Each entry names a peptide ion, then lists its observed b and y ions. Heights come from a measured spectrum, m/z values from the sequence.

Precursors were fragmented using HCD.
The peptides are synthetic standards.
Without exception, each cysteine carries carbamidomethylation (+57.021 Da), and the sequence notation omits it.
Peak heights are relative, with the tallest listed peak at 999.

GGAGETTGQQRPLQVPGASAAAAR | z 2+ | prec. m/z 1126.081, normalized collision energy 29
```
Mz 175.119 Int 955 <y1>,
Mz 246.156 Int 115 <y2>,
Mz 317.193 Int 115 <y3>,
Mz 546.299 Int 106 <y6>,
Mz 682.891 Int 124 <y14++>,
Mz 746.921 Int 159 <y15++>,
Mz 771.411 Int 999 <y9>,
Mz 870.479 Int 201 <y10>,
Mz 940.508 Int 845 <y19++>,
Mz 998.538 Int 125 <y11>,
Mz 1043.486 Int 539 <b11>,
Mz 1069.059 Int 157 <y22++>,
Mz 1208.675 Int 963 <y13>,
Mz 1480.750 Int 436 <b15>
```

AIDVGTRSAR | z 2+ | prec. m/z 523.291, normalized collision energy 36
```
Mz 175.119 Int 152 <y1>,
Mz 185.128 Int 105 <b2>,
Mz 300.155 Int 190 <b3>,
Mz 324.183 Int 56 <y6++>,
Mz 333.188 Int 35 <y3>,
Mz 373.717 Int 999 <y7++>,
Mz 431.230 Int 84 <y8++>,
Mz 487.773 Int 16 <y9++>,
Mz 590.337 Int 31 <y5>,
Mz 647.358 Int 37 <y6>,
Mz 746.427 Int 11 <y7>,
Mz 800.426 Int 32 <b8>,
Mz 861.454 Int 19 <y8>,
Mz 871.463 Int 36 <b9>
```

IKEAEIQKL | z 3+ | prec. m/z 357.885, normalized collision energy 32
```
Mz 132.102 Int 281 <y1>,
Mz 186.118 Int 24 <b3++>,
Mz 242.186 Int 184 <b2>,
Mz 251.173 Int 90 <y4++>,
Mz 260.197 Int 791 <y2>,
Mz 371.229 Int 999 <b3>,
Mz 388.255 Int 307 <y3>,
Mz 442.266 Int 137 <b4>,
Mz 470.777 Int 47 <b8++>,
Mz 479.782 Int 72 <y8++>,
Mz 501.340 Int 126 <y4>,
Mz 571.309 Int 347 <b5>,
Mz 684.393 Int 81 <b6>,
Mz 701.419 Int 44 <y6>,
Mz 812.451 Int 79 <b7>,
Mz 830.462 Int 35 <y7>
```

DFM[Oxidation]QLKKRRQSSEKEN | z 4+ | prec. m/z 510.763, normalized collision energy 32
```
Mz 133.061 Int 566 <y1>,
Mz 263.103 Int 95 <b2>,
Mz 410.138 Int 47 <b3>,
Mz 463.923 Int 65 <y11+++>,
Mz 501.618 Int 119 <y12+++>,
Mz 544.304 Int 375 <y13+++>,
Mz 550.951 Int 65 <b13+++>,
Mz 593.316 Int 999 <y14+++>,
Mz 593.649 Int 764 <b14+++>,
Mz 636.663 Int 230 <b15+++>,
Mz 642.339 Int 174 <y15+++>,
Mz 695.381 Int 112 <y11++>
```

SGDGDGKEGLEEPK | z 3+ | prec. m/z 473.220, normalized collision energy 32
```
Mz 145.061 Int 384 <b2>,
Mz 147.113 Int 320 <y1>,
Mz 187.108 Int 76 <y3++>,
Mz 244.166 Int 999 <y2>,
Mz 260.088 Int 144 <b3>,
Mz 493.761 Int 211 <y9++>,
Mz 502.251 Int 86 <y4>,
Mz 551.275 Int 97 <y10++>,
Mz 579.786 Int 276 <y11++>,
Mz 637.299 Int 243 <y12++>,
Mz 665.810 Int 312 <y13++>,
Mz 672.356 Int 128 <y6>,
Mz 801.399 Int 248 <y7>
```

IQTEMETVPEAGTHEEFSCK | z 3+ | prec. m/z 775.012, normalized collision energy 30
```
Mz 147.113 Int 64 <y1>,
Mz 242.150 Int 395 <b2>,
Mz 307.143 Int 36 <y2>,
Mz 343.198 Int 83 <b3>,
Mz 394.175 Int 33 <y3>,
Mz 541.244 Int 29 <y4>,
Mz 583.251 Int 95 <y10++>,
Mz 670.286 Int 24 <y5>,
Mz 696.298 Int 999 <y12++>,
Mz 745.833 Int 142 <y13++>,
Mz 796.357 Int 71 <y14++>,
Mz 799.329 Int 71 <y6>,
Mz 860.878 Int 68 <y15++>,
Mz 936.388 Int 104 <y7>,
Mz 990.919 Int 26 <y17++>,
Mz 1037.436 Int 31 <y8>,
Mz 1041.443 Int 109 <y18++>,
Mz 1094.457 Int 99 <y9>,
Mz 1165.494 Int 136 <y10>,
Mz 1294.537 Int 27 <y11>,
Mz 1391.590 Int 872 <y12>,
Mz 1490.658 Int 25 <y13>,
Mz 1591.706 Int 21 <y14>
```

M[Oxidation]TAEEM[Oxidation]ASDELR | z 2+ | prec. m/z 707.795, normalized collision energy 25
```
Mz 175.119 Int 163 <y1>,
Mz 249.090 Int 999 <b2>,
Mz 288.203 Int 215 <y2>,
Mz 320.127 Int 355 <b3>,
Mz 417.246 Int 152 <y3>,
Mz 419.192 Int 23 <y7++>,
Mz 449.170 Int 312 <b4>,
Mz 483.713 Int 59 <y8++>,
Mz 532.273 Int 201 <y4>,
Mz 548.235 Int 22 <y9++>,
Mz 578.213 Int 158 <b5>,
Mz 583.753 Int 147 <y10++>,
Mz 619.305 Int 491 <y5>,
Mz 634.277 Int 48 <y11++>,
Mz 690.342 Int 563 <y6>,
Mz 725.248 Int 88 <b6>,
Mz 796.285 Int 79 <b7>,
Mz 837.377 Int 492 <y7>,
Mz 883.317 Int 33 <b8>,
Mz 966.420 Int 633 <y8>,
Mz 998.344 Int 41 <b9>,
Mz 1095.462 Int 741 <y9>,
Mz 1127.387 Int 52 <b10>,
Mz 1166.499 Int 614 <y10>,
Mz 1240.471 Int 29 <b11>,
Mz 1267.547 Int 86 <y11>
```

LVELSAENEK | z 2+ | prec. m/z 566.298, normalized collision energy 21
```
Mz 147.113 Int 17 <y1>,
Mz 213.160 Int 920 <b2>,
Mz 276.155 Int 11 <y2>,
Mz 339.159 Int 33 <y6++>,
Mz 342.202 Int 397 <b3>,
Mz 390.198 Int 54 <y3>,
Mz 395.701 Int 4 <y7++>,
Mz 455.286 Int 149 <b4>,
Mz 460.222 Int 150 <y8++>,
Mz 509.756 Int 68 <y9++>,
Mz 519.241 Int 84 <y4>,
Mz 542.318 Int 59 <b5>,
Mz 590.278 Int 181 <y5>,
Mz 613.356 Int 17 <b6>,
Mz 677.310 Int 479 <y6>,
Mz 742.398 Int 13 <b7>,
Mz 790.394 Int 315 <y7>,
Mz 856.441 Int 3 <b8>,
Mz 919.437 Int 999 <y8>,
Mz 985.484 Int 7 <b9>,
Mz 1018.505 Int 52 <y9>
```

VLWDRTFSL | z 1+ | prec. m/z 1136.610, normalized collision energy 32
```
Mz 213.160 Int 65 <b2>,
Mz 399.239 Int 45 <b3>,
Mz 514.266 Int 53 <b4>,
Mz 623.351 Int 999 <y5>,
Mz 670.367 Int 354 <b5>,
Mz 738.378 Int 48 <y6>,
Mz 771.415 Int 87 <b6>,
Mz 918.483 Int 70 <b7>,
Mz 924.457 Int 68 <y7>,
Mz 1005.515 Int 158 <b8>
```

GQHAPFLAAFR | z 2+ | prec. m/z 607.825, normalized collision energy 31
```
Mz 175.119 Int 31 <y1>,
Mz 186.087 Int 22 <b2>,
Mz 322.187 Int 5 <y2>,
Mz 323.146 Int 291 <b3>,
Mz 393.224 Int 7 <y3>,
Mz 394.183 Int 205 <b4>,
Mz 411.237 Int 9 <y7++>,
Mz 464.262 Int 26 <y4>,
Mz 515.285 Int 172 <y9++>,
Mz 577.346 Int 23 <y5>,
Mz 579.314 Int 6 <y10++>,
Mz 724.414 Int 25 <y6>,
Mz 821.467 Int 999 <y7>,
Mz 892.504 Int 325 <y8>,
Mz 1029.563 Int 82 <y9>
```

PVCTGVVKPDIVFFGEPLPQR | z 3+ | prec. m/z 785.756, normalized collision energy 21
```
Mz 175.119 Int 41 <y1>,
Mz 197.128 Int 217 <b2>,
Mz 303.178 Int 13 <y2>,
Mz 305.687 Int 116 <y5++>,
Mz 357.159 Int 163 <b3>,
Mz 370.208 Int 13 <y6++>,
Mz 400.230 Int 242 <y3>,
Mz 458.207 Int 80 <b4>,
Mz 472.253 Int 127 <y8++>,
Mz 513.314 Int 24 <y4>,
Mz 515.228 Int 41 <b5>,
Mz 527.273 Int 49 <b10++>,
Mz 545.788 Int 183 <y9++>,
Mz 583.816 Int 81 <b11++>,
Mz 595.322 Int 21 <y10++>,
Mz 610.367 Int 999 <y5>,
Mz 614.297 Int 161 <b6>,
Mz 633.350 Int 285 <b12++>,
Mz 706.884 Int 380 <b13++>,
Mz 713.365 Int 353 <b7>,
Mz 739.410 Int 165 <y6>,
Mz 757.904 Int 76 <y13++>,
Mz 780.418 Int 580 <b14++>,
Mz 796.431 Int 710 <y7>,
Mz 808.929 Int 107 <b15++>,
Mz 821.951 Int 44 <y14++>,
Mz 841.460 Int 60 <b8>,
Mz 871.485 Int 60 <y15++>,
Mz 873.450 Int 496 <b16++>,
Mz 921.020 Int 29 <y16++>,
Mz 921.977 Int 33 <b17++>,
Mz 943.500 Int 314 <y8>,
Mz 949.530 Int 71 <y17++>,
Mz 978.519 Int 80 <b18++>,
Mz 1000.054 Int 76 <y18++>,
Mz 1080.070 Int 205 <y19++>,
Mz 1090.568 Int 189 <y9>,
Mz 1129.604 Int 18 <y20++>,
Mz 1166.624 Int 27 <b11>,
Mz 1189.636 Int 42 <y10>,
Mz 1265.692 Int 92 <b12>,
Mz 1412.761 Int 39 <b13>,
Mz 1514.800 Int 10 <y13>,
Mz 1745.893 Int 8 <b16>
```

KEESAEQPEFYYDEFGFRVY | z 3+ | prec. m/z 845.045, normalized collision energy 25
```
Mz 182.081 Int 421 <y1>,
Mz 281.150 Int 307 <y2>,
Mz 337.653 Int 40 <b6++>,
Mz 387.187 Int 51 <b3>,
Mz 394.708 Int 53 <y6++>,
Mz 401.682 Int 57 <b7++>,
Mz 437.251 Int 361 <y3>,
Mz 450.209 Int 66 <b8++>,
Mz 474.219 Int 46 <b4>,
Mz 514.730 Int 197 <b9++>,
Mz 545.257 Int 104 <b5>,
Mz 584.319 Int 240 <y4>,
Mz 588.264 Int 311 <b10++>,
Mz 598.275 Int 98 <y9++>,
Mz 641.341 Int 877 <y5>,
Mz 669.796 Int 280 <b11++>,
Mz 674.299 Int 262 <b6>,
Mz 679.806 Int 79 <y10++>,
Mz 751.328 Int 142 <b12++>,
Mz 753.340 Int 51 <y11++>,
Mz 788.409 Int 597 <y6>,
Mz 802.358 Int 999 <b7>,
Mz 808.841 Int 100 <b13++>,
Mz 866.388 Int 462 <y13++>,
Mz 873.362 Int 139 <b14++>,
Mz 917.452 Int 258 <y7>,
Mz 930.417 Int 17 <y14++>,
Mz 946.897 Int 57 <b15++>,
Mz 975.407 Int 53 <b16++>,
Mz 1028.453 Int 347 <b9>,
Mz 1032.479 Int 550 <y8>,
Mz 1048.942 Int 25 <b17++>,
Mz 1126.992 Int 410 <b18++>,
Mz 1175.521 Int 312 <b10>,
Mz 1176.526 Int 399 <b19++>,
Mz 1195.542 Int 374 <y9>,
Mz 1338.585 Int 146 <b11>,
Mz 1358.605 Int 120 <y10>,
Mz 1501.648 Int 18 <b12>,
Mz 1505.674 Int 21 <y11>
```

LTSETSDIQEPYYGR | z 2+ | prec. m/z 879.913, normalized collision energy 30
```
Mz 175.119 Int 131 <y1>,
Mz 215.139 Int 166 <b2>,
Mz 232.140 Int 220 <y2>,
Mz 395.204 Int 125 <y3>,
Mz 431.214 Int 64 <b4>,
Mz 619.293 Int 44 <b6>,
Mz 655.320 Int 999 <y5>,
Mz 734.320 Int 107 <b7>,
Mz 784.362 Int 390 <y6>,
Mz 847.404 Int 67 <b8>,
Mz 912.421 Int 573 <y7>,
Mz 1025.505 Int 255 <y8>,
Mz 1140.532 Int 222 <y9>,
Mz 1227.564 Int 367 <y10>,
Mz 1328.612 Int 292 <y11>,
Mz 1544.686 Int 136 <y13>
```